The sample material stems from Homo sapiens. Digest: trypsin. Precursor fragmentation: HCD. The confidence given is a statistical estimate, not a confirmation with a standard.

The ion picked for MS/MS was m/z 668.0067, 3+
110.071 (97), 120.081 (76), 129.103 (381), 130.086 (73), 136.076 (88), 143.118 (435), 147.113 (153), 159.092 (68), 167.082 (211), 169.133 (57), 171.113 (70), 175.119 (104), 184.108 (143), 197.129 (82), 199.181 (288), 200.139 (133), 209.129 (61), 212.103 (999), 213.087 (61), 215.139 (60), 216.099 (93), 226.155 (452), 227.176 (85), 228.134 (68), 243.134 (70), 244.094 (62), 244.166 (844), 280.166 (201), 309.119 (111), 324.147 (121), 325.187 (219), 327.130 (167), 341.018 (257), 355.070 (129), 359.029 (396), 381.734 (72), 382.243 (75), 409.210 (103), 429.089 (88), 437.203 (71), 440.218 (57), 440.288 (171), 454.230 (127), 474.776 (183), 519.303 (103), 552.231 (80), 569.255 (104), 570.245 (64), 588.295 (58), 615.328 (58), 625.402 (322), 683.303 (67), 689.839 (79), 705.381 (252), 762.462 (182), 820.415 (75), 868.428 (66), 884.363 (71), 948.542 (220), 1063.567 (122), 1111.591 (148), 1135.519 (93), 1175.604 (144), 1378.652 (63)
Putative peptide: GIPNIEDAEN(deam)WHGKPVPK, probability 0.99
Chemical formula: C90H136N24O28; Monoisotopic mass: 2000.9956 Da; Precursor mass error: +1.3 ppm; Source protein: Transketolase-like protein 2 (TKTL2, Q9H0I9); Organism: Homo sapiens; Stretches of unproven order: G1-I2, P3-E6, D7-E9, G13-K14, P15-V16
Assigned peaks:
244.166 y2
226.155 y2-18
143.118 a2
129.103 y1-18
625.402 y6
948.542 y8
325.187 int(IPN)
474.776 y8^2
762.462 y7
440.288 y4
147.113 y1
454.230 int(PNIE)
1063.567 y9
569.255 int(PNIED)
110.071 H immonium
689.839 y12^2
382.243 int(GKPV)
130.086 y1-17
381.734 y7^2
171.113 b2
159.092 W immonium
588.295 y10-17^2